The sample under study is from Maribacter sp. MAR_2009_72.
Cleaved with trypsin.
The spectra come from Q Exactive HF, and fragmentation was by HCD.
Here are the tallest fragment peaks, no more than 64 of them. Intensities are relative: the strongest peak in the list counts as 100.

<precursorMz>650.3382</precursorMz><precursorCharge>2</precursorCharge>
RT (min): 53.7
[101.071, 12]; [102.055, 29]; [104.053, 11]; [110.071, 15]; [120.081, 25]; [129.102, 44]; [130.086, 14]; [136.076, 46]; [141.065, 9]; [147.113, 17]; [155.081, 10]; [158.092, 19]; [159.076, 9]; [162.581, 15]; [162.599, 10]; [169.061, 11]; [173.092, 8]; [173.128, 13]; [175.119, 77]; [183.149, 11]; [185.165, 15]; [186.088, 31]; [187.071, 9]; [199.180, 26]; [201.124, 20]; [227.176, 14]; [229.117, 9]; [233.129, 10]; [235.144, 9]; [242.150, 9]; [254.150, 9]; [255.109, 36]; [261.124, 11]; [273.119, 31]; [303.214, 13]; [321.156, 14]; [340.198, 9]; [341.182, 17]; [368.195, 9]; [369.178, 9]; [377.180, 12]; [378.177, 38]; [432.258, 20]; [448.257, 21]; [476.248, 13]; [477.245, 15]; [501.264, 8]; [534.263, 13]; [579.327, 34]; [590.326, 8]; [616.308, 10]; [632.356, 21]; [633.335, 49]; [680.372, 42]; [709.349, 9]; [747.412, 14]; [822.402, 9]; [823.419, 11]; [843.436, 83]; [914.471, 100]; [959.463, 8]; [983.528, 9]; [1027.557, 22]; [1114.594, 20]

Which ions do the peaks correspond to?
175.119 y1 +R, 432.258 y4 +GIS, 579.327 y5 +F, 680.372 y6 +T, 843.436 y7 +Y, 914.471 y8 +A, 1027.557 y9 +L, 1114.594 y10 +S, 186.088 b2 +AN, 273.119 b3 +S, 169.061 b2-NH3, 255.109 b3-H2O, 368.195 b4-H2O, 369.178 b4-NH3, 158.092 a2, 173.128 internal SL-CO, 201.124 internal SL, 120.081 imm(F), 136.076 imm(Y)

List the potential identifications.
* ANSLAYTFGISR (prob. 0.99)